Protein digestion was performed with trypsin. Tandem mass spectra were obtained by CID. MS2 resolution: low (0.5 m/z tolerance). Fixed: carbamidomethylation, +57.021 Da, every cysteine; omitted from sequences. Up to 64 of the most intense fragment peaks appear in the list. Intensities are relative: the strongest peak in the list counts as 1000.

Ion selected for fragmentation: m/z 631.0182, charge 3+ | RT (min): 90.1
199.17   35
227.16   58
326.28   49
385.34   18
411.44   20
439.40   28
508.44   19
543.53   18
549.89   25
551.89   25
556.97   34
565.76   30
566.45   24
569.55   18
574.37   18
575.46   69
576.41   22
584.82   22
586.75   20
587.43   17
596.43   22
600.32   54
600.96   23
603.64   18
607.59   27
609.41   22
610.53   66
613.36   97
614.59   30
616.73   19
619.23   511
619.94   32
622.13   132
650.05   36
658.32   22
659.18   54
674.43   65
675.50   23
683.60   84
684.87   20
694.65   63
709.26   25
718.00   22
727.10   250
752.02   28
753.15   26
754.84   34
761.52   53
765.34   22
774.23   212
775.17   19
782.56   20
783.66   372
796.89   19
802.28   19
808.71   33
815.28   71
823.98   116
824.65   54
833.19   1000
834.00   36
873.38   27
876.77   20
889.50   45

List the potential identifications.
LLVISPYDKTSVADIEK (prob. 99%)

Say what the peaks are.
833.19 (y15++); 783.66 (y14++); 727.10 (y13++); 823.98 (y15-H2O++); 683.60 (y12++); 575.46 (y5); 674.43 (y6); 694.65 (b13++); 227.16 (b2); 761.52 (y7); 326.28 (b3); 889.50 (y16++); 199.17 (a2); 808.71 (b15++); 752.02 (b14++); 439.40 (b4); 675.50 (y6 M+1); 609.41 (b11++); 576.41 (y5 M+1)

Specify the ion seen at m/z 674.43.
The ion y6 gives the peak at m/z 674.43; it corresponds to the last 6 residues (VADIEK), charge 1+.

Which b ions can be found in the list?
b2, b3, b4, b11, b13, b14 and b15.

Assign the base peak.
What appears at m/z 833.19 is y15++, namely the last 15 residues (VISPYDKTSVADIEK), charge 2+.

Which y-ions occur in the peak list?
y5, y6, y7, y12, y13, y14, y15 and y16.